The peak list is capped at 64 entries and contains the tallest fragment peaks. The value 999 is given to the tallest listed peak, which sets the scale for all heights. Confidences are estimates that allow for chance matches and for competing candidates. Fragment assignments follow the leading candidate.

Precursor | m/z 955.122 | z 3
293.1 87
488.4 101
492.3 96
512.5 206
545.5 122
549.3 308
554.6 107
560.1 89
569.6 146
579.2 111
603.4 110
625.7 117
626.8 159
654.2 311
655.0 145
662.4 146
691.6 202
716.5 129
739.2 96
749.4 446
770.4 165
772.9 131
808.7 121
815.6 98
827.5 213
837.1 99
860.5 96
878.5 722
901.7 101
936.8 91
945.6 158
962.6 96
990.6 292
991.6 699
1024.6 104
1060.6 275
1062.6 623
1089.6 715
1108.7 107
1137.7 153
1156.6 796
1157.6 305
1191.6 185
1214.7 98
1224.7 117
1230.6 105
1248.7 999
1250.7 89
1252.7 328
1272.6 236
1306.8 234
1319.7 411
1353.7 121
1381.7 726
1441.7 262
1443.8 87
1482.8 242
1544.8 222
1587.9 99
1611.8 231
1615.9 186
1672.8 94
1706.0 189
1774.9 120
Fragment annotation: {"y4+": 492.3, "b11++": 545.5, "y5+": 549.3, "b12++": 626.8, "y6+": 662.4, "b13++": 691.6, "y7+": 749.4, "b8+": 770.4, "b14++": 772.9, "b15++": 808.7, "b9+": 827.5, "b16++": 837.1, "y8-H2O+": 860.5, "y8+": 878.5, "b17++": 901.7, "a10+": 962.6, "b10+": 990.6, "y9+": 991.6, "y10+": 1062.6, "b11+": 1089.6, "y11+": 1191.6, "a12+": 1224.7, "y12-H2O+": 1230.6, "y12+": 1248.7, "b12+": 1252.7, "y13+": 1319.7, "b13+": 1381.7, "y14+": 1482.8, "b14+": 1544.8, "y15+": 1611.8, "b15+": 1615.9, "b16+": 1672.8, "y16+": 1774.9}
Proposed sequence: RLGTEGGVGYVYEYAGEAIESLGMEGR (99%)
Modifications: none
Molecular formula: C124H191N33O43S
Share of listed intensity explained: 64%
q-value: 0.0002
Observed mass: 2862.344 Da
Order not shown by the fragments: R1-V8, M24-R27

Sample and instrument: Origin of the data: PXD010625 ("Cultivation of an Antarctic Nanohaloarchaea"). Proteolysis: trypsin. MS used: Orbitrap Fusion Lumos. The fragment scans are low resolution (about ±0.5 m/z).